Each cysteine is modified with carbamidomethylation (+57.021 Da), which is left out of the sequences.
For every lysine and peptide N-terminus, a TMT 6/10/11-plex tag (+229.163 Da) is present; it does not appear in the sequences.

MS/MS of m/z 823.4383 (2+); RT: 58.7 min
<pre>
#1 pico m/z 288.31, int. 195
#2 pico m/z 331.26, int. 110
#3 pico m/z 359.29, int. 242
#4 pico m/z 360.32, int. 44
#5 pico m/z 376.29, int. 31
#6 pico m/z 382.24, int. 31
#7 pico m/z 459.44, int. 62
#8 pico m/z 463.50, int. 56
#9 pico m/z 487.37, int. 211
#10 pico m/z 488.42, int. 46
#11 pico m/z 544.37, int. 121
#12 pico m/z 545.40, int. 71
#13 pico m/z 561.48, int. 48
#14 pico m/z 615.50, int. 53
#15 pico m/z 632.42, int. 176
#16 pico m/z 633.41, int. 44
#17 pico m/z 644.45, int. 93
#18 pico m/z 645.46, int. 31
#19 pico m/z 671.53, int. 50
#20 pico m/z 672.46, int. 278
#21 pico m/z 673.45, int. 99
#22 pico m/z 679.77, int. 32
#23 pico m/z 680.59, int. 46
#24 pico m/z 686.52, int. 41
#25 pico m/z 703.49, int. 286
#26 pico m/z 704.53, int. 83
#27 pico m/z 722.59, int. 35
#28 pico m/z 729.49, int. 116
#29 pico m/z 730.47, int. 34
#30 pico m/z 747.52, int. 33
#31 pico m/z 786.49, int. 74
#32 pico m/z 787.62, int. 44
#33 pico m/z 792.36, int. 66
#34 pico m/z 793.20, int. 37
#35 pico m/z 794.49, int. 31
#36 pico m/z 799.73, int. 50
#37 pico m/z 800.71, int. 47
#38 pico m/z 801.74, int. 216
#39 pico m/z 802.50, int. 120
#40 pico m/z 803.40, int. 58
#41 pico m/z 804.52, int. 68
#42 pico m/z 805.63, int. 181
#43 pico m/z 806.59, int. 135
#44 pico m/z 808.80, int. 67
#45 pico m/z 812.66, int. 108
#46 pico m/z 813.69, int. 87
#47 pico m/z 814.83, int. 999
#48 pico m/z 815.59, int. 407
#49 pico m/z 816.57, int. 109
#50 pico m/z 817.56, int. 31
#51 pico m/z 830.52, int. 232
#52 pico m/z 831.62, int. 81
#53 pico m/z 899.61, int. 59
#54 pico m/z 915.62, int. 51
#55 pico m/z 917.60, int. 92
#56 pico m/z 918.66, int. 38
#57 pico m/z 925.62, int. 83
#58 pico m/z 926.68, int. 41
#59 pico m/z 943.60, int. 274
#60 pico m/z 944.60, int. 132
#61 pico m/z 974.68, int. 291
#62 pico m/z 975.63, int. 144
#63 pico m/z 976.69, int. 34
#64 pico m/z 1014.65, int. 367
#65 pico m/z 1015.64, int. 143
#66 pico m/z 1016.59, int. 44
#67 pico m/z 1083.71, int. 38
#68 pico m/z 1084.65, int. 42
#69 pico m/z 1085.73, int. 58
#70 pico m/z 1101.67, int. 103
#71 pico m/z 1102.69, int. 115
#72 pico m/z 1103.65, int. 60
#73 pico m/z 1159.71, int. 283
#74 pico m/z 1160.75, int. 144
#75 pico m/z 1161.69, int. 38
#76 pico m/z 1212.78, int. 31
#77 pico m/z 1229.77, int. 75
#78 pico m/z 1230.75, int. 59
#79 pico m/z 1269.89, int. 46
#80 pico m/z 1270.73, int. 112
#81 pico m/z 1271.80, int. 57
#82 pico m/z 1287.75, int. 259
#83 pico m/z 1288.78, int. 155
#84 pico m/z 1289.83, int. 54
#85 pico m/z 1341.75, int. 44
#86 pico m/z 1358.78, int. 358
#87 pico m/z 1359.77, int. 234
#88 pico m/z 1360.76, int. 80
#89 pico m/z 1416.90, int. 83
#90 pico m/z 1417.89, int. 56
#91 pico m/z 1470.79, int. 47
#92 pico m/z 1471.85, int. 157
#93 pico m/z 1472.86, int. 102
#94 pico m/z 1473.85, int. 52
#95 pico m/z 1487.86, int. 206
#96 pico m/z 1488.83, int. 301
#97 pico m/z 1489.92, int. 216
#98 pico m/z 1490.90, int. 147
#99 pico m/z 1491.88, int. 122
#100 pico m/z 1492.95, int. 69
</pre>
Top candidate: EQGQGTIASQELR - firm
Modified residues: only the fixed ones; Elemental formula: C65[13C]4H117N20[15N]O25; Theoretical neutral mass: 1644.8634 Da; Explained intensity: 67%; Bonds covered: 12 of 12; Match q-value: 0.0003; Observed mass: 1644.862 Da; Order not shown by the fragments: none
Fragment matches:
| m/z | ion |
|---|---|
| 288.31 | y2 |
| 545.40 | y4 |
| 632.42 | y5 |
| 703.49 | y6 |
| 816.57 | y7 |
| 917.60 | y8 |
| 974.68 | y9 |
| 1102.69 | y10 |
| 1159.71 | y11 |
| 1287.75 | y12 |
| 359.29 | b1 |
| 487.37 | b2 |
| 544.37 | b3 |
| 672.46 | b4 |
| 729.49 | b5 |
| 830.52 | b6 |
| 943.60 | b7 |
| 1014.65 | b8 |
| 1101.67 | b9 |
| 1229.77 | b10 |
| 1358.78 | b11 |
| 1471.85 | b12 |
| 615.50 | y5-NH3 |
| 686.52 | y6-NH3 |
| 899.61 | y8-H2O |
| 1085.73 | y10-NH3 |
| 1270.73 | y12-NH3 |
| 925.62 | b7-H2O |
| 1083.71 | b9-H2O |
| 1212.78 | b10-NH3 |
| 1341.75 | b11-NH3 |
| 331.26 | a1 |
| 915.62 | a7 |
| 644.45 | a4 or y12++ |
| 814.83 | precursor-H2O++ |
| 360.32 | b1 isotope |
| 488.42 | b2 isotope |
| 633.41 | y5 isotope |
| 673.45 | b4 isotope |
| 704.53 | y6 isotope |
| 730.47 | b5 isotope |
| 817.56 | y7 isotope |
| 831.62 | b6 isotope |
| 918.66 | y8 isotope |
| 944.60 | b7 isotope |
| 975.63 | y9 isotope |
| 1015.64 | b8 isotope |
| 1103.65 | y10 isotope |
| 1160.75 | y11 isotope |
| 1230.75 | b10 isotope |
| 1271.80 | y12-NH3 isotope |
| 1288.78 | y12 isotope |
| 1359.77 | b11 isotope |
| 1472.86 | b12 isotope |

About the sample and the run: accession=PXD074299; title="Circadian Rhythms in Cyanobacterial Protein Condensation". Sample organism: Synechococcus elongatus PCC 7942 = FACHB-805. The peptides result from digestion with trypsin. Precursors were fragmented using CID; instrument: Orbitrap Fusion Lumos. Fragments were measured at unit resolution, so match them within 0.5 m/z.